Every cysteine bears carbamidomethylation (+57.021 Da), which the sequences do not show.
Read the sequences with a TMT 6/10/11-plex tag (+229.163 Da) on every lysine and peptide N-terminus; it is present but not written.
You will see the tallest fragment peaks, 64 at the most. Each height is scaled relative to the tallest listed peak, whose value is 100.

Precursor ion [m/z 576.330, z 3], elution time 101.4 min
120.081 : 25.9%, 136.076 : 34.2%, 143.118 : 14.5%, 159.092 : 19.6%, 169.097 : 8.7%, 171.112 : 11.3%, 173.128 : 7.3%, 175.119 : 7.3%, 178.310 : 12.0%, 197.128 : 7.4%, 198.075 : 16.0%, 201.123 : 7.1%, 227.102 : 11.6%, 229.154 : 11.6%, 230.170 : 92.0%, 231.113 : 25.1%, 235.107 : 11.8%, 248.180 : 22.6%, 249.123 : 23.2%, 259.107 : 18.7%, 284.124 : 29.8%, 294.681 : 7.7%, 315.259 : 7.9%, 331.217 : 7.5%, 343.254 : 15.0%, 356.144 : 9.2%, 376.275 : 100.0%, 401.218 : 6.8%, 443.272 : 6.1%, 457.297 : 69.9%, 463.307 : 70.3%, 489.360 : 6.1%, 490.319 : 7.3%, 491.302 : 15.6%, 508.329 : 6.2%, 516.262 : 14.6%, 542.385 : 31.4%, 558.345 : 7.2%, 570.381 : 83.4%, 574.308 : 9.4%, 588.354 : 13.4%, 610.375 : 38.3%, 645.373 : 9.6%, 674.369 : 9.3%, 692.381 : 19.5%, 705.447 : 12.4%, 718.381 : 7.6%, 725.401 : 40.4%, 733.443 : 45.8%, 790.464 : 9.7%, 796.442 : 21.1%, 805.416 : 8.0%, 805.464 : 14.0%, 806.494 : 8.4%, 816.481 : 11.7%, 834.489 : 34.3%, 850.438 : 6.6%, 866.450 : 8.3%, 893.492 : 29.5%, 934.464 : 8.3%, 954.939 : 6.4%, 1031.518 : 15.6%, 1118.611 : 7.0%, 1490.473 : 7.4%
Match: LNIYTPADFSK, near certain
Molecular formula: C75[13C]8H129N15[15N]2O22; Explained intensity: 64%; Source protein: Carboxylesterase 1F (Ces1f, Q91WU0); Residues: 119-129; Species: Mus musculus; Precursor neutral mass: 1725.968 Da; Termini: one end was not made by the enzyme
Annotated peaks:
120.081 : 25.9% Imm-F, 136.076 : 34.2% Imm-Y, 143.118 : 14.5% unknown, 159.092 : 19.6% unknown, 169.097 : 8.7% int PA, 171.112 : 11.3% unknown, 173.128 : 7.3% unknown, 175.119 : 7.3% unknown, 178.310 : 12.0% unknown, 197.128 : 7.4% unknown, 198.075 : 16.0% unknown, 201.123 : 7.1% unknown, 227.102 : 11.6% unknown, 229.154 : 11.6% unknown, 230.170 : 92.0% tag ion, 231.113 : 25.1% unknown, 235.107 : 11.8% int FS, 248.180 : 22.6% unknown, 249.123 : 23.2% unknown, 259.107 : 18.7% unknown, 284.124 : 29.8% int PAD, 294.681 : 7.7% unknown, 315.259 : 7.9% a(1), 331.217 : 7.5% unknown, 343.254 : 15.0% b(1), 356.144 : 9.2% unknown, 376.275 : 100.0% y(1), 401.218 : 6.8% unknown, 443.272 : 6.1% unknown, 457.297 : 69.9% b(2), 463.307 : 70.3% y(2), 489.360 : 6.1% unknown, 490.319 : 7.3% unknown, 491.302 : 15.6% unknown, 508.329 : 6.2% unknown, 516.262 : 14.6% unknown, 542.385 : 31.4% a(3), 558.345 : 7.2% unknown, 570.381 : 83.4% b(3), 574.308 : 9.4% unknown, 588.354 : 13.4% unknown, 610.375 : 38.3% y(3), 645.373 : 9.6% unknown, 674.369 : 9.3% unknown, 692.381 : 19.5% unknown, 705.447 : 12.4% a(4), 718.381 : 7.6% unknown, 725.401 : 40.4% y(4), 733.443 : 45.8% b(4), 790.464 : 9.7% unknown, 796.442 : 21.1% y(5), 805.416 : 8.0% unknown, 805.464 : 14.0% unknown, 806.494 : 8.4% a(5), 816.481 : 11.7% b(5)-H2O, 834.489 : 34.3% b(5), 850.438 : 6.6% unknown, 866.450 : 8.3% unknown, 893.492 : 29.5% y(6), 934.464 : 8.3% unknown, 954.939 : 6.4% unknown, 1031.518 : 15.6% unknown, 1118.611 : 7.0% unknown, 1490.473 : 7.4% unknown

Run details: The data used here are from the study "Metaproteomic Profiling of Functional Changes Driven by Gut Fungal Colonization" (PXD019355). Derived from Mus musculus. Recorded for this sample: material: jejunal tissue. The protease used was trypsin. Fragmentation was carried out by HCD, with Orbitrap Fusion Lumos as the instrument.